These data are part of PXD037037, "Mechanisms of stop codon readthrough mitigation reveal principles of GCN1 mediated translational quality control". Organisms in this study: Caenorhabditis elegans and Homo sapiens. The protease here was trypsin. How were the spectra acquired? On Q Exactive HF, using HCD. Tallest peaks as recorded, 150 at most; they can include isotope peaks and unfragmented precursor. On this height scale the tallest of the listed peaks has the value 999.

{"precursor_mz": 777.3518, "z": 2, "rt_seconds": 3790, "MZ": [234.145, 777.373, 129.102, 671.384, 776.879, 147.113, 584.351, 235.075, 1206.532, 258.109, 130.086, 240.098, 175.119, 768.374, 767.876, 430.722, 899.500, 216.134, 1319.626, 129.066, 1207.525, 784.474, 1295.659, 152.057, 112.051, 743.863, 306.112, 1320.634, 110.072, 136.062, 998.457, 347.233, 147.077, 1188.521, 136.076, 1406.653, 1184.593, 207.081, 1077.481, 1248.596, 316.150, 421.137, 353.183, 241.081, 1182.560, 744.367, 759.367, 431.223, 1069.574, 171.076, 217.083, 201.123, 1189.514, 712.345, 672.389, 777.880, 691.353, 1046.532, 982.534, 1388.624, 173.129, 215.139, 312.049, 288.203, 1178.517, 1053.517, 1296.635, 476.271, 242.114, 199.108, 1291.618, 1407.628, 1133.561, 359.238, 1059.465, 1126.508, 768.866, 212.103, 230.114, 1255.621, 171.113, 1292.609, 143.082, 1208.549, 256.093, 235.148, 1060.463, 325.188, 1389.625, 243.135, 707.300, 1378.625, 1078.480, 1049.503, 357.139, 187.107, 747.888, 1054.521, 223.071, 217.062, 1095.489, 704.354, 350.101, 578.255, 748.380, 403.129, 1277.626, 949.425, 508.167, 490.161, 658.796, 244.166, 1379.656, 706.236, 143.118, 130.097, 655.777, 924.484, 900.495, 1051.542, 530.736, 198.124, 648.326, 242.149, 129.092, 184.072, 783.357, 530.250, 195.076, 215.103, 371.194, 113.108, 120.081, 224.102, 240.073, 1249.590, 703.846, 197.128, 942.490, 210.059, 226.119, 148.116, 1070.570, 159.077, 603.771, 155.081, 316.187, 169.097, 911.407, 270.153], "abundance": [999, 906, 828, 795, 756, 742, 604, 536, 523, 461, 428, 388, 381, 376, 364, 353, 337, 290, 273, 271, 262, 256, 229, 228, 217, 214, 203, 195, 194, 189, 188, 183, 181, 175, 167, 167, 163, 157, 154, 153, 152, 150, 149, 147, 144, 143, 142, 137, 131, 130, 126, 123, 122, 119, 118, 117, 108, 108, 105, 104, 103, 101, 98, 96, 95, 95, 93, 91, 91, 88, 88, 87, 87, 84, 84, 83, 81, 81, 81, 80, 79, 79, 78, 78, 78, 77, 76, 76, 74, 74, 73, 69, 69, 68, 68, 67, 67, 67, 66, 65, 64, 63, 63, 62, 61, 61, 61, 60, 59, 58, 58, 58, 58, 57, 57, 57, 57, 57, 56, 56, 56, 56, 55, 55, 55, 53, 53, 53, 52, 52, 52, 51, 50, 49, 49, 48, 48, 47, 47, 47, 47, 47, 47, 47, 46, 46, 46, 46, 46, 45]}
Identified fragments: 175.119 y1 +R, 288.203 y2 +I, 359.238 y3 +A, 584.351 y5 +PQ, 671.384 y6 +S, 784.474 y7 +I, 899.500 y8 +D, 1046.532 y9 +M[Oxidation], 1133.561 y10 +S, 1248.596 y11 +D, 1319.626 y12 +A, 1406.653 y13 +S, 235.075 b2 +M[Oxidation]S, 306.112 b3 +A, 421.137 b4 +D, 508.167 b5 +S, 982.534 y9-64, 1184.593 y11-64, 1255.621 y12-64, 171.076 b2-64, 217.062 b2-18, 242.114 b3-64, 357.139 b4-64, 403.129 b4-18, 490.161 b5-18, 706.236 b7-64, 207.081 a2, 316.150 DIS internal, 350.101 DSM[Oxidation] internal, 672.389 y6 iso1, 900.495 y8 iso1, 1249.590 y11 iso1, 1320.634 y12 iso1
Candidate sequences:
- M[Oxidation]SADSM[Oxidation]DISPQAIR [confident]
Modifications: oxidation on M1 and oxidation on M6; Calculated mass: 1552.6861 Da; Precursor error: +1.9 ppm; Bonds covered: 12 of 13; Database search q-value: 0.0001; Protein: LDL receptor repeat-containing protein egg-1 (egg-1, Q09967); Location: 78-91; Residues the ladder does not order: P10-Q11